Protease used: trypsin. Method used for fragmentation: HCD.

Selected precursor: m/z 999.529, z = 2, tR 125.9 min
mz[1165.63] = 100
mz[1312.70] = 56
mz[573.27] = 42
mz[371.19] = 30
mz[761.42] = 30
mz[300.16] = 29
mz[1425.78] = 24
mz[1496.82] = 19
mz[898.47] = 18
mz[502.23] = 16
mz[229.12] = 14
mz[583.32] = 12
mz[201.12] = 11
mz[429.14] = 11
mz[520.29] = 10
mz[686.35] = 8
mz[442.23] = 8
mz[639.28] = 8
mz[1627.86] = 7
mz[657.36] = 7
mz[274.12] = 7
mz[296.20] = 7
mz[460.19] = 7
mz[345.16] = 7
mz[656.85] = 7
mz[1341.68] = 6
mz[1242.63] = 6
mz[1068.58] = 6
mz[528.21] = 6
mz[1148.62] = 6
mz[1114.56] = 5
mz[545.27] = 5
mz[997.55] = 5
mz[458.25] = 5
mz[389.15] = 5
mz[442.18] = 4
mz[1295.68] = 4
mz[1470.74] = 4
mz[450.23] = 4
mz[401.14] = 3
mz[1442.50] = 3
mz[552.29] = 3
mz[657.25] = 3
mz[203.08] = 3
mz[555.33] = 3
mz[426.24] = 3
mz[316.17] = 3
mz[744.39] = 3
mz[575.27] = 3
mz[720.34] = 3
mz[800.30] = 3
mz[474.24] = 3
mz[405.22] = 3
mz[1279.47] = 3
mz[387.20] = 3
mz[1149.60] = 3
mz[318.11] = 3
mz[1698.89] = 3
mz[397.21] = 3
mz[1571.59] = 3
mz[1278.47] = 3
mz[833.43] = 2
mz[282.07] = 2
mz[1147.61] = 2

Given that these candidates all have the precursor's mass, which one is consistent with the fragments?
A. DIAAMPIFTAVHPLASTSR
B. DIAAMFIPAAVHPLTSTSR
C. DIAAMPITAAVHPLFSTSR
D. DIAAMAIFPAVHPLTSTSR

D - DIAAMAIFPAVHPLTSTSR. Compare the matched b and y ions: 8 for A, 12 for B, 8 for C and 20 for D.

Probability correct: 0.99
Peaks accounted for: 201.12 = a2, 203.08 = internal-AM, 229.12 = b2, 274.12 = internal-AAM, 300.16 = b3, 316.17 = internal-MAI, 345.16 = internal-AAMA, 371.19 = b4, 387.20 = internal-IAAM, 405.22 = internal-PAVH, 450.23 = y4, 474.24 = a5, 502.23 = b5, 545.27 = a6, 573.27 = b6, 583.32 = y11²⁺, 656.85 = y12²⁺, 657.36 = y12²⁺+i, 686.35 = b7, 744.39 = y7-NH3, 761.42 = y7, 833.43 = b8, 898.47 = y8, 997.55 = y9, 1068.58 = y10, 1165.63 = y11, 1295.68 = y12-NH3, 1312.70 = y12, 1425.78 = y13, 1496.82 = y14, 1627.86 = y15, 1698.89 = y16